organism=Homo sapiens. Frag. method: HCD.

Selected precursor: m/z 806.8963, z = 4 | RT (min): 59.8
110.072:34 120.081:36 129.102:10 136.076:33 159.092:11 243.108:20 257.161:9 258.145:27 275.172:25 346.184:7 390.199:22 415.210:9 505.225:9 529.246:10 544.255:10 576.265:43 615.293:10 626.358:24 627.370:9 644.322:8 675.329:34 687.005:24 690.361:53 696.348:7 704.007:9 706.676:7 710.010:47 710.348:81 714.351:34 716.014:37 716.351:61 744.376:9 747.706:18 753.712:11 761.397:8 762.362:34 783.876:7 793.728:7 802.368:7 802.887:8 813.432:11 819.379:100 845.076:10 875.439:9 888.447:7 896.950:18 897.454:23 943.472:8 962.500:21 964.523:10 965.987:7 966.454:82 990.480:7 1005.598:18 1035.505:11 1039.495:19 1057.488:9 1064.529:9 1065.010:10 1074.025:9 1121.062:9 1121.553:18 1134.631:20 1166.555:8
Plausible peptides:
1) FTGHTAVVEDVSWHLLHESLFGSVADDQK (confidence 0.99)
Modifications: none; Formula: C145H214N38O46; Explained intensity: 61%; From protein: Histone-binding protein RBBP4 (RBBP4, Q09028); Position in protein: 223-251; Protein's organism: Homo sapiens; Observed mass: 3223.556 Da
Annotated peaks:
110.072 34 imm H
120.081 36 imm F
129.102 10 y1-H2O
136.076 33 ?
159.092 11 imm W
243.108 20 ?
257.161 9 y2-H2O
258.145 27 y2-NH3
275.172 25 y2
346.184 7 ?
390.199 22 y3
415.210 9 ?
505.225 9 y4
529.246 10 b10++
544.255 10 b5
576.265 43 y5
615.293 10 b6
626.358 24 ?
627.370 9 ?
644.322 8 ?
675.329 34 y6
687.005 24 b18+++
690.361 53 ?
696.348 7 b7-H2O
704.007 9 ?
706.676 7 ?
710.010 47 ?
710.348 81 ?
714.351 34 b7
716.014 37 b19+++
716.351 61 b19+++ iso1
744.376 9 ?
747.706 18 ?
753.712 11 b20+++
761.397 8 ?
762.362 34 y7
783.876 7 b14++
793.728 7 ?
802.368 7 y8-NH3
802.887 8 ?
813.432 11 b8
819.379 100 y8
845.076 10 ?
875.439 9 ?
888.447 7 ?
896.950 18 b16++
897.454 23 b16++ iso1
943.472 8 ?
962.500 21 ?
964.523 10 ?
965.987 7 ?
966.454 82 y9
990.480 7 ?
1005.598 18 ?
1035.505 11 ?
1039.495 19 b10-H2O
1057.488 9 b10
1064.529 9 b19-H2O++
1065.010 10 ?
1074.025 9 ?
1121.062 9 b20-H2O++
1121.553 18 ?
1134.631 20 ?
1166.555 8 y11